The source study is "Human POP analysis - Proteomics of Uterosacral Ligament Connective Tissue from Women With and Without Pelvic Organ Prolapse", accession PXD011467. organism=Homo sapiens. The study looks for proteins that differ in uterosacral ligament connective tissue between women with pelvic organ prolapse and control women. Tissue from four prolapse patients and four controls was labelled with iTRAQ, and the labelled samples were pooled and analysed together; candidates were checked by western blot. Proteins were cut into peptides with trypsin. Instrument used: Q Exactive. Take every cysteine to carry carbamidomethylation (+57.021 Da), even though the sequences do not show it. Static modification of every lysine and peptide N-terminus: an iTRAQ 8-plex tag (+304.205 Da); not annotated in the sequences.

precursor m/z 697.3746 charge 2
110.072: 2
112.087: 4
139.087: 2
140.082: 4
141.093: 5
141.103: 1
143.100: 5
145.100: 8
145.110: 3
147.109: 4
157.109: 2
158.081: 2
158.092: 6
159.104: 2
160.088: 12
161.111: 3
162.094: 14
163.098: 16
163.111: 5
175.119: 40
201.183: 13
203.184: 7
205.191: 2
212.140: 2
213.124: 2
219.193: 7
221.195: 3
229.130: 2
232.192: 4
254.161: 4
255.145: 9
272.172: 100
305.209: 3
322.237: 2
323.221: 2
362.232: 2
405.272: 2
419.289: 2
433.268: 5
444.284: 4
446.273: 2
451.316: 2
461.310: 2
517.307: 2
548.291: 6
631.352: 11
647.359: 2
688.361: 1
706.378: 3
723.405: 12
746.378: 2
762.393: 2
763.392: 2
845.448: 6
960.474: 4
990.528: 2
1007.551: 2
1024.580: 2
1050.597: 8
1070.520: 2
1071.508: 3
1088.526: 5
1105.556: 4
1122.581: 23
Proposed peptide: RFDGVQDPR
Probability: 0.99
Calculated mass: 1392.7417 Da
Precursor mass error: -5.0 ppm
Matched intensity: 52%
Protein match: Membrane-associated progesterone receptor component 1 (PGRMC1, O00264)
Residues the ladder does not order: F2-D3, G4-Q6
Fragment assignments: {"175.119": "y1+", "272.172": "y2+", "461.310": "b1+", "723.405": "b3+", "1007.551": "b6+", "1122.581": "b7+", "157.109": "y1-H2O+", "158.092": "y1-NH3+", "254.161": "y2-H2O+", "255.145": "y2-NH3+", "706.378": "b3-NH3+", "763.392": "b4-NH3+", "990.528": "b6-NH3+", "1105.556": "b7-NH3+", "688.361": "p-H2O++", "112.087": "Imm-R-NH3", "305.209": "intact tag"}